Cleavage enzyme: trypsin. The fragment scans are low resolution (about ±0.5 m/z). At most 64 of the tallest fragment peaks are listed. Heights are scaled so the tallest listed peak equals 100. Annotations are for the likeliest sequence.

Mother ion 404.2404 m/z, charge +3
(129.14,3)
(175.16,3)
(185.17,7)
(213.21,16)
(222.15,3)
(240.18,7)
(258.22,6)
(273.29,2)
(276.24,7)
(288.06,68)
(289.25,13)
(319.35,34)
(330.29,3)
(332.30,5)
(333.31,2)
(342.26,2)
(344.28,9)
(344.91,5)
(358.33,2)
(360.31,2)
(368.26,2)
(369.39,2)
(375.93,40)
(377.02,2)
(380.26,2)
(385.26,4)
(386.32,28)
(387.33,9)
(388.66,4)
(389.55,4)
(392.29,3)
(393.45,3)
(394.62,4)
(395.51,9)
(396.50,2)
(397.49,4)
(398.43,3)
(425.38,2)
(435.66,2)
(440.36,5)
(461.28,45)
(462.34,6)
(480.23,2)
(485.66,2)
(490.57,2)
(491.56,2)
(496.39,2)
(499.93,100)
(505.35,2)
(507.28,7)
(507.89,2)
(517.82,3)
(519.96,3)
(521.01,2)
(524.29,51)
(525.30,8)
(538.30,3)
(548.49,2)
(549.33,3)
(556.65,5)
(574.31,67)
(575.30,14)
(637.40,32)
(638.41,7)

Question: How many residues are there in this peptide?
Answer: 11 residues in total.

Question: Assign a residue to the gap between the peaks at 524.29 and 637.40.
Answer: The observed gap, 113.11, agrees with the residue mass of leucine or isoleucine (L/I), 113.08.

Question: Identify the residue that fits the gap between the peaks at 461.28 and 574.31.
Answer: The interval measures 113.03 and matches leucine or isoleucine (L/I), residue mass 113.08.

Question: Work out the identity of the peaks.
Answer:
  461.28 y4
  574.31 y5
  288.06 y5^2
  344.28 y6^2
  499.93 y9^2
  549.33 y10^2
  213.21 b2
  524.29 b5
  637.40 b6
  319.35 b6^2
  375.93 b7^2
  129.14 y1-18
  185.17 a2
  462.34 y4 iso1
  525.30 b5 iso1
  575.30 y5 iso1
  638.41 b6 iso1

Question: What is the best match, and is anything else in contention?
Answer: {"IVPDVLLEQGK": "99%"}

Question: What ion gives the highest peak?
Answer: At m/z 499.93: y9^2, corresponding to the last 9 residues (PDVLLEQGK), charge 2+.

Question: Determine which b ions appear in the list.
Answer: b2, b5, b6 and b7.

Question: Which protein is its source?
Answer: Citrate synthase (A0A8W8MWR9), residues 385 to 395 (not unique: other genes encoding it, 5).